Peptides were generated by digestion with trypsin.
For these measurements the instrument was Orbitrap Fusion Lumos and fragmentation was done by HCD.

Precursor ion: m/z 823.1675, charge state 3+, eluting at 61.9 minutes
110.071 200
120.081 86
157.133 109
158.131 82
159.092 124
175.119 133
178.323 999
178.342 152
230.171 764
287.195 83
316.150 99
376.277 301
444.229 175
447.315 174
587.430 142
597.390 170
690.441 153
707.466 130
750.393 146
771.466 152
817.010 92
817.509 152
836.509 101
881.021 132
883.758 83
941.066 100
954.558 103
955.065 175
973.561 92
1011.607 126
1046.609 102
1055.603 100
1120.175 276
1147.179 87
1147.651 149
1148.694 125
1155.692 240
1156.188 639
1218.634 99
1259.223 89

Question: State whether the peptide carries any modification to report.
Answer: Yes, the peptide carries a TMT 6/10/11-plex tag on the N-terminus, a TMT 6/10/11-plex tag on K1, a TMT 6/10/11-plex tag on K9 and a TMT 6/10/11-plex tag on K14.

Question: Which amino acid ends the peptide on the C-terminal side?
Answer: K = lysine.

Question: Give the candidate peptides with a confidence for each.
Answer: [+229.1629]-K[+229.1629]GSEVESVK[+229.1629]EFLAK[+229.1629] - 99%

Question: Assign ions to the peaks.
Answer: intact tag 230.171; y1 376.277; b11^2 M+1 955.065; y2 447.315; y6^2 597.390; y8^2 690.441; b1 587.430; b10^2 881.021; y4 707.466; b11^2 954.558; b13^2 1046.609; y5 836.509; SEV internal 316.150; Imm-F 120.081

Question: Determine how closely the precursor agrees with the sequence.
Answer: That is an error of -2.5 ppm, since the calculated m/z is 823.1696.

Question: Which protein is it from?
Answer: cAMP-dependent protein kinase catalytic subunit beta (PRKACB, P22694), residues 9 to 22.